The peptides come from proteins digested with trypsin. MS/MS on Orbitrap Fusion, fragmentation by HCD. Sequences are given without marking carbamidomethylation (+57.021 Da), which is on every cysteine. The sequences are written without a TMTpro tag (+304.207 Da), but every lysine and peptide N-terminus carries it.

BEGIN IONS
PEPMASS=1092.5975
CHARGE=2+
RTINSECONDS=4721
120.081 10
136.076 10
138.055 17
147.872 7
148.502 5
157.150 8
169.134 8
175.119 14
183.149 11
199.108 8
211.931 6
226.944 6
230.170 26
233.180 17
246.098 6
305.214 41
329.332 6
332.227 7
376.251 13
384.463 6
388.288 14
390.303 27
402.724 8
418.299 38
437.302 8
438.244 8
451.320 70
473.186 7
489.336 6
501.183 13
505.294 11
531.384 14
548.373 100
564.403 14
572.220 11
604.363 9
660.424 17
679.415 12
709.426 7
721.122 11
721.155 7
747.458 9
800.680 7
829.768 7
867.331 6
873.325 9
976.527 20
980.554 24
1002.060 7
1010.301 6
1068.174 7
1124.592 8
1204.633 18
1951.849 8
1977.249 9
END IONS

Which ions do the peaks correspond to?
imm. F at 120.08; tag ion at 305.21; a1 at 390.30; b1 at 418.30; y1 at 451.32; b2 at 531.38; y2 at 548.37; b3 at 660.42; y3 at 679.42; b4 at 747.46; b6 at 976.53; y6 at 980.55; b8 at 1204.63

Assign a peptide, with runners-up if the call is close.
LLESNDLDPGFMPK
Reliability: 99%
Competing matches: n/a

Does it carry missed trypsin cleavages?
Count: 0.

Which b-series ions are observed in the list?
b1, b2, b3, b4, b6 and b8.